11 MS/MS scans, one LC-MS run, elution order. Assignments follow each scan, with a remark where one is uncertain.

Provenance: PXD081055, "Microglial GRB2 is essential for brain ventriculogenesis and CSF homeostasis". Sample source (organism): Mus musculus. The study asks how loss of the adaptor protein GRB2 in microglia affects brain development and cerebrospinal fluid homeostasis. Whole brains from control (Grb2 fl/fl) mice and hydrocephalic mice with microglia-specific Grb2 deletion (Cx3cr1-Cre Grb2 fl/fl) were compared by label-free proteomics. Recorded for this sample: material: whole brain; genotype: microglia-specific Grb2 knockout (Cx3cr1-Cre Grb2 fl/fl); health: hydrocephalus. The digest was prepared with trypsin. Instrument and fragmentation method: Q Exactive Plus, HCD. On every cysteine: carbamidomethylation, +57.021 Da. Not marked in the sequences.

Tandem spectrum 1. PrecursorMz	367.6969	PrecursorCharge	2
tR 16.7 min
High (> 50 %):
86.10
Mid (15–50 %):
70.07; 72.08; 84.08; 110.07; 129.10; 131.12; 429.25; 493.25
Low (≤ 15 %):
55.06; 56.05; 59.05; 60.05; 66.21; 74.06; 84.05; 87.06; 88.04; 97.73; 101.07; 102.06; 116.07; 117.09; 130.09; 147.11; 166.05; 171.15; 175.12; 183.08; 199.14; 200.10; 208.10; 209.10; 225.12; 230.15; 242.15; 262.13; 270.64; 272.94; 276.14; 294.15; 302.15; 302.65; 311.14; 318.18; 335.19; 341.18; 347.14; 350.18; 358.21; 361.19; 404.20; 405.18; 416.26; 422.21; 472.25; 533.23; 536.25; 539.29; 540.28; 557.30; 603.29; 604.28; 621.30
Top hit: VVNAM[+15.9949]GK
P(correct): 0.65
Also possible: other - 0.35
Labelled peaks:
72.08 → imm V
84.08 → imm K-17
129.10 → y1-18
171.15 → a2
147.11 → y1
472.25 → y5-64
536.25 → y5
130.09 → y1-17
422.21 → y4
404.20 → y4-18
405.18 → y4-17
199.14 → b2
358.21 → y4-64
87.06 → imm N

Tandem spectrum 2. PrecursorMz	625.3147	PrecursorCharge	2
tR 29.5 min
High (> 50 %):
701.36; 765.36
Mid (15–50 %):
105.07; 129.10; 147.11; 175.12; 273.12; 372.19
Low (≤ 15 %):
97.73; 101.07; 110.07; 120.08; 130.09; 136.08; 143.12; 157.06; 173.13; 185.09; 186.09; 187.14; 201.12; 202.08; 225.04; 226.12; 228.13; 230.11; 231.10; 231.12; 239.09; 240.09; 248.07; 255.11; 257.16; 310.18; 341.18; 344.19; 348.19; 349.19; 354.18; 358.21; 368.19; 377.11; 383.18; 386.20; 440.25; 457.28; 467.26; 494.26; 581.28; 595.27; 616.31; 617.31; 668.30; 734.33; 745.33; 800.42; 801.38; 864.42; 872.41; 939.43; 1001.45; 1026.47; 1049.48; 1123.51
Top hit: LSGGAVPSASM[+15.9949]TR
P(correct): 0.99
Molecular formula: C50H88N16O19S | Matched intensity: 47% | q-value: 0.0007
Labelled peaks:
765.36 → y7
701.36 → y7-64
273.12 → int. SGGA
175.12 → y1
386.20 → b5
201.12 → b2
173.13 → a2
358.21 → a5
383.18 → y7^2
616.31 → parent-18^2
202.08 → int. SGG
467.26 → b6-18
864.42 → y8
186.09 → int. GGA
228.13 → int. GAV
800.42 → y8-64
368.19 → b5-18
668.30 → y6

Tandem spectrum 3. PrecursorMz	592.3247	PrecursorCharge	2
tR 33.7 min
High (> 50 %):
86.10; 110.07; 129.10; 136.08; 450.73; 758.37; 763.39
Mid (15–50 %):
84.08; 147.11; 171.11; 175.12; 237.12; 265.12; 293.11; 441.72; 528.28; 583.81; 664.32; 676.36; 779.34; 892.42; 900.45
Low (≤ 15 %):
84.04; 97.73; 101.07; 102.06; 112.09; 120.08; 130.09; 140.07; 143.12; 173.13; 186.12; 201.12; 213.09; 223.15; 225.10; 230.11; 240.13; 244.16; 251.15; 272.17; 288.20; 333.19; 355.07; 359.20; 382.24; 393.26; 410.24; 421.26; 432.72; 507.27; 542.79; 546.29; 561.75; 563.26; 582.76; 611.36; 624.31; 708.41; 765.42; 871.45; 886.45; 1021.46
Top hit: VAIHSTLESAR
P(correct): 0.99
Molecular formula: C50H86N16O17 | Matched intensity: 49% | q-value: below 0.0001
Labelled peaks:
763.39 → y7
86.10 → imm L/I
110.07 → imm H
450.73 → y8^2
175.12 → y1
900.45 → y8
441.72 → y8-18^2
676.36 → y6
171.11 → b2
583.81 → parent-17^2
102.06 → imm E
251.15 → int. IH
84.04 → imm E-18
225.10 → int. HS
507.27 → y9^2
333.19 → y3
542.79 → y10^2
143.12 → a2
393.26 → a4
421.26 → b4
112.09 → imm R-17
223.15 → int. IH-28

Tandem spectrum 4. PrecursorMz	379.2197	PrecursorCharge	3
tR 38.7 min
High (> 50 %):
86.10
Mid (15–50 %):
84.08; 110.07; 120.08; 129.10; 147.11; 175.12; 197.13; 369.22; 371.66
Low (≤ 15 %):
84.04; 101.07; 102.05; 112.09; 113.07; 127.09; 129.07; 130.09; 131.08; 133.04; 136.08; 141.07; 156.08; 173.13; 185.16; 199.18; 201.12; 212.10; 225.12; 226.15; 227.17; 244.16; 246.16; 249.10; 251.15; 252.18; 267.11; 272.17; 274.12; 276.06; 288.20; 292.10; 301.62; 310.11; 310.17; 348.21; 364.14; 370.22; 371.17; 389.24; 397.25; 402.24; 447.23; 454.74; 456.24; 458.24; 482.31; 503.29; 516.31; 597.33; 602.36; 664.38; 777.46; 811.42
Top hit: GTTVLTYKPR
P(correct): 0.55
Also possible: ILPNYHHLK with an M+1 precursor - 0.10; other - 0.35
Different peptides fit this precursor.
Labelled peaks for the leading candidate:
86.10 → imm L/I
84.08 → imm K-17
175.12 → y1
136.08 → imm Y
272.17 → y2
112.09 → imm R-17
664.38 → y5
141.07 → b2-18
777.46 → y6
389.24 → y6^2
131.08 → a2

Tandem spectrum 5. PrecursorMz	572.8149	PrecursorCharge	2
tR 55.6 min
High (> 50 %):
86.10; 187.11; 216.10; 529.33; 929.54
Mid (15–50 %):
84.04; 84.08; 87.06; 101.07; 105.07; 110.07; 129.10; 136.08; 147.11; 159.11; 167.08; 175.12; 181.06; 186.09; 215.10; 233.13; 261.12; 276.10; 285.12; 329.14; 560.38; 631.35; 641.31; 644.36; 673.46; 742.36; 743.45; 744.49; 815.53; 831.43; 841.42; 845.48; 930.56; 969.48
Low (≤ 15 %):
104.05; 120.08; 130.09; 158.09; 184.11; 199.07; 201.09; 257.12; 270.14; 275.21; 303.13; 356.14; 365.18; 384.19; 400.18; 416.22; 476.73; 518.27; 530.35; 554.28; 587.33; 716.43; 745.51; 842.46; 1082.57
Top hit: SQSVVDPTALK
P(correct): 0.99
Molecular formula: C49H85N13O18 | Matched intensity: 29% | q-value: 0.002
Labelled peaks:
86.10 → imm L/I
529.33 → y5
216.10 → b2
129.10 → y1-18
101.07 → imm Q
84.04 → imm Q-17
84.08 → imm K-17
285.12 → b3-18
147.11 → y1
644.36 → y6
130.09 → y1-17
199.07 → b2-17
303.13 → b3
384.19 → b4-18
270.14 → int. PTA

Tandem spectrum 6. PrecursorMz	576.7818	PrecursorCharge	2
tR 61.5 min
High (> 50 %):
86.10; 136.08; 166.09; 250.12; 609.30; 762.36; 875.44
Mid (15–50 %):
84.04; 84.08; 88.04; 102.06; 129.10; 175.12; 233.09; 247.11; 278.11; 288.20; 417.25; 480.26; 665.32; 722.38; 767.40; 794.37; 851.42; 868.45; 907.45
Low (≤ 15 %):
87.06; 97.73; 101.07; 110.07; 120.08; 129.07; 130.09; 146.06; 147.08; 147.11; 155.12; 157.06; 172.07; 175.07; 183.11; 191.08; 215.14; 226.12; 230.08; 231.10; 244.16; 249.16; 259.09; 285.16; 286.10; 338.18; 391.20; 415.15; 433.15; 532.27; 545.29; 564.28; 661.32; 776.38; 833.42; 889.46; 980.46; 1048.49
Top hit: NYITEDELR
P(correct): 0.99
Molecular formula: C49H77N13O19 | Matched intensity: 47% | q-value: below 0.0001
Labelled peaks:
250.12 → a2
762.36 → y6
86.10 → imm L/I
875.44 → y7
136.08 → imm Y
175.12 → y1
278.11 → b2
102.06 → imm E
288.20 → y2
417.25 → y3
88.04 → imm D
84.04 → imm E-18
391.20 → b3
532.27 → y4
661.32 → y5
231.10 → int. TE
215.14 → int. IT
87.06 → a1
Apparently also in the isolation window: SSEEIESAFR (2+), giving b2 175.07, b4 433.15, y4 480.26, y5 609.30, y6 722.38, y7 851.42, y8 980.46

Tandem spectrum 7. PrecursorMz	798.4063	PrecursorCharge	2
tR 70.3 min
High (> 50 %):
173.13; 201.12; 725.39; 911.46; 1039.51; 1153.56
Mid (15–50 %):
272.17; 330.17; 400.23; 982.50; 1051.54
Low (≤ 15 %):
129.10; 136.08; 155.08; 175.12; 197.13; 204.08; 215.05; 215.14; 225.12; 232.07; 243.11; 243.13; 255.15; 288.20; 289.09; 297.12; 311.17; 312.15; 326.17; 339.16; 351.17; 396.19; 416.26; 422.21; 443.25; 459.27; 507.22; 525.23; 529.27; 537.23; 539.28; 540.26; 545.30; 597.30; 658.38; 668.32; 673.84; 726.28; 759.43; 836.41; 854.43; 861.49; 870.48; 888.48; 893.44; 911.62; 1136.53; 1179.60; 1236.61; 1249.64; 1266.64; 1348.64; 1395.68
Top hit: SLELNGAGEPVEGAPR
P(correct): 0.99
Molecular formula: C67H110N20O25 | Matched intensity: 81% | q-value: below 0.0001
Labelled peaks:
725.39 → y7
911.46 → y9
201.12 → b2
173.13 → a2
1153.56 → y12
1039.51 → y11
330.17 → b3
400.23 → y4
982.50 → y10
272.17 → y2
854.43 → y8
529.27 → y5
1266.64 → y13
215.14 → int. LE-28
1136.53 → y12-17
243.13 → int. LE
175.12 → y1
225.12 → int. LE-18
197.13 → int. PV
312.15 → b3-18
243.11 → int. NGA
1395.68 → y14
326.17 → int. EPV
539.28 → b5-18
893.44 → y9-18
255.15 → y2-17
668.32 → b7-17
443.25 → b4
540.26 → b5-17

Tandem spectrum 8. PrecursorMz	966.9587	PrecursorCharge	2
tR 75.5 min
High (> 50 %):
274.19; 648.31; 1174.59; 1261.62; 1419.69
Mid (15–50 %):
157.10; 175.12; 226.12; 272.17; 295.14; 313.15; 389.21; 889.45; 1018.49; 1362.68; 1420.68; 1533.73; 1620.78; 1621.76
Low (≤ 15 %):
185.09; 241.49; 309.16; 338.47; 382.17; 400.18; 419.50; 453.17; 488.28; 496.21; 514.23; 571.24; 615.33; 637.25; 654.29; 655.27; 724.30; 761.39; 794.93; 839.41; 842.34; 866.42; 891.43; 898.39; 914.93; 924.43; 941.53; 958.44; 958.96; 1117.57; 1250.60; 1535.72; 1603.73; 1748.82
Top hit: SPQSNGTSGVEQICVDVR
P(correct): 0.99
Molecular formula: C77H129N25O31S | Matched intensity: 79% | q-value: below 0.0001
Labelled peaks:
274.19 → y2
648.31 → y5
1261.62 → y11
1174.59 → y10
1419.69 → y13
1620.78 → y15
1018.49 → y8
889.45 → y7
157.10 → a2
1533.73 → y14
175.12 → y1
313.15 → b3
1362.68 → y12
295.14 → b3-18
226.12 → int. PQ
389.21 → y3
1748.82 → y16
761.39 → y6
1603.73 → y15-17
514.23 → b5
400.18 → b4
898.39 → b10-17
1117.57 → y9
185.09 → b2
488.28 → y4
655.27 → b7-17
571.24 → b6
914.93 → y17-17^2
958.44 → parent-17^2
654.29 → b7-18
496.21 → b5-18
382.17 → b4-18

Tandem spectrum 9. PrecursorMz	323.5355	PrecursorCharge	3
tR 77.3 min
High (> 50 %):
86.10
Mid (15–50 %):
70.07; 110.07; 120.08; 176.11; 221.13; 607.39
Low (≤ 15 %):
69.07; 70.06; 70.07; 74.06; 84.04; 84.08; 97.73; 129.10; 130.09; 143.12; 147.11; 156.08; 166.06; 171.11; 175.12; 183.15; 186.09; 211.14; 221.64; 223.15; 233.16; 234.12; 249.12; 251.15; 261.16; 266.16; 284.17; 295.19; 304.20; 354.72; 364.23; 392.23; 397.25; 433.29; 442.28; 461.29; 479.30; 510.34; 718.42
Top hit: IFTPLLHK
P(correct): 0.99
Molecular formula: C48H77N11O10 | Matched intensity: 82% | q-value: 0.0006
Labelled peaks:
86.10 → imm L/I
120.08 → imm F
221.13 → int. FT-28
70.07 → imm P
607.39 → y5
110.07 → imm H
284.17 → y2
304.20 → y5^2
84.08 → imm K-17
129.10 → y1-18
266.16 → y2-18
397.25 → y3
251.15 → int. LH
233.16 → a2
249.12 → int. FT
510.34 → y4
183.15 → int. PL-28
211.14 → int. PL
74.06 → y1^2
461.29 → int. PLLH
130.09 → y1-17
147.11 → y1
223.15 → int. LH-28
364.23 → int. LLH
354.72 → y6^2
261.16 → b2

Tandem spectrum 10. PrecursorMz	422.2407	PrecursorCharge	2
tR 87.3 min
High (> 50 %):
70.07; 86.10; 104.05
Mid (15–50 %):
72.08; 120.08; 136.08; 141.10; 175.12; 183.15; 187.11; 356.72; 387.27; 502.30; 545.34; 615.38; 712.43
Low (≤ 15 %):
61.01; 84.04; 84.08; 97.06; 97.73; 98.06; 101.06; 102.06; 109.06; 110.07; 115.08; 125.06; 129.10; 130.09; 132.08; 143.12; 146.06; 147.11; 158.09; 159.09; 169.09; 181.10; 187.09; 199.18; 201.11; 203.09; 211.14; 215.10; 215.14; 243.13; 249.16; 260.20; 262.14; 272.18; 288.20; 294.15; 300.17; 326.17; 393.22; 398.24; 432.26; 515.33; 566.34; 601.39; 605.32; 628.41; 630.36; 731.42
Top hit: MPLDVLR
P(correct): 0.99
Molecular formula: C37H66N10O10S | Matched intensity: 55% | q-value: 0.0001
Labelled peaks:
86.10 → imm L/I
70.07 → imm P
104.05 → imm M
356.72 → y6^2
502.30 → y4
712.43 → y6
615.38 → y5
175.12 → y1
72.08 → imm V
187.11 → int. DV-28
183.15 → int. PL-28
387.27 → y3
288.20 → y2
201.11 → a2
211.14 → int. PL
158.09 → y1-17
326.17 → int. PLD
215.10 → int. DV

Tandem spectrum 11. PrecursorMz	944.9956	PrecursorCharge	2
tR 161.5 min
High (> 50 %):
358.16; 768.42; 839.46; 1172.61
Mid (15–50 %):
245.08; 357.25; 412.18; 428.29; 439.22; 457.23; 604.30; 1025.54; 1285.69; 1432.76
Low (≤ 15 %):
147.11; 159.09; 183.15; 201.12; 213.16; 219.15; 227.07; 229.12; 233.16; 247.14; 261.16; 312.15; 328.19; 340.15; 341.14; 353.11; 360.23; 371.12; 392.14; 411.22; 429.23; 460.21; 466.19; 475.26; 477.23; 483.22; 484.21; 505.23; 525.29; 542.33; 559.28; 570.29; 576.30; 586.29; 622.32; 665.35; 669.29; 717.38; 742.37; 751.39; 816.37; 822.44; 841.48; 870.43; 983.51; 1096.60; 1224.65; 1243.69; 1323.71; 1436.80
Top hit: EDLVFIFWAPENAPLK
P(correct): 0.99
Molecular formula: C92H133N19O24 | Matched intensity: 80% | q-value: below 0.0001
Labelled peaks:
768.42 → y7
358.16 → b3
839.46 → y8
1172.61 → y10
245.08 → b2
1025.54 → y9
357.25 → y3
1432.76 → y12
457.23 → b4
412.18 → int. APEN
1285.69 → y11
604.30 → b5
428.29 → y4
439.22 → b4-18
340.15 → b3-18
542.33 → y5
233.16 → int. FI-28
341.14 → int. PEN
751.39 → y7-17
328.19 → int. DLV
261.16 → int. FI
411.22 → y8-18^2
429.23 → a4
247.14 → int. VF
360.23 → int. LVF
227.07 → b2-18
586.29 → b5-18
576.30 → a5
229.12 → int. DL
147.11 → y1
159.09 → imm W
213.16 → int. LV
622.32 → int. PENAPL
717.38 → b6
822.44 → y8-17
219.15 → int. VF-28
475.26 → int. DLVF
201.12 → int. DL-28
Apparently also in the isolation window: EDGSIIIVPATQTAIVQLLQGEHMLR (3+), giving y6 742.37, y8 983.51, y9 1096.60, b12 1224.65, y11 1323.71, y12 1436.80